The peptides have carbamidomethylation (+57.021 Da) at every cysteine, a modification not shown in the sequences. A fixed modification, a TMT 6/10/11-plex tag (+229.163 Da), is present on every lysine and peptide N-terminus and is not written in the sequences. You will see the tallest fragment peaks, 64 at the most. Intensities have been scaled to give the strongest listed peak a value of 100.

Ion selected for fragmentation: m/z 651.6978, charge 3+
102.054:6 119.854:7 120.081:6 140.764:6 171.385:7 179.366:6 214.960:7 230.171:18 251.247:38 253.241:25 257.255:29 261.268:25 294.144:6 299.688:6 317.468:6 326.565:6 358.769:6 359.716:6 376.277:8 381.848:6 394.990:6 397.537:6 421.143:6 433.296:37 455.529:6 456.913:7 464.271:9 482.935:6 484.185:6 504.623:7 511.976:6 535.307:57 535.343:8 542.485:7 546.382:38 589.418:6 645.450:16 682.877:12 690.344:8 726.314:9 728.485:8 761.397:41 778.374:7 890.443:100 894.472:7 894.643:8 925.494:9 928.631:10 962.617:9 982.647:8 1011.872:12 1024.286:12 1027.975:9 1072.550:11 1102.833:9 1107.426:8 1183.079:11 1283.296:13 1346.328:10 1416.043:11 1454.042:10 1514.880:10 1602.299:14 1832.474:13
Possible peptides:
1. SFAPEEISAM[Oxidation]VLGK [99%]
Modified residues: oxidation on M10
Elemental formula: C82[13C]8H147N17[15N]2O26S
Calculated monoisotopic mass: 1952.0694 Da
Precursor mass error: +1.1 ppm
Intensity explained: 42%
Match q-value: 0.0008
Observed mass: 1952.072 Da
Assigned peaks:
ion	m/z
immonium E	102.054
immonium F	120.081
intact tag	230.171
y1	376.277
y2	433.296
b2	464.271
b3	535.307
y3	546.382
y4	645.450
y5-CH4SO	728.485
b5	761.397
b6	890.443
b8-H2O	1072.550

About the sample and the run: The sample material stems from Mytilus galloprovincialis. Recorded for this sample: run type: fraction series; material: gills; mixed conditions: control, solvent control (acetone) and TDCPP 10 µg/L at 7 and 28 days; extract: high pH reversed-phase peptide fraction; fraction: fraction 6. Digested with trypsin. Run on LTQ Orbitrap Elite.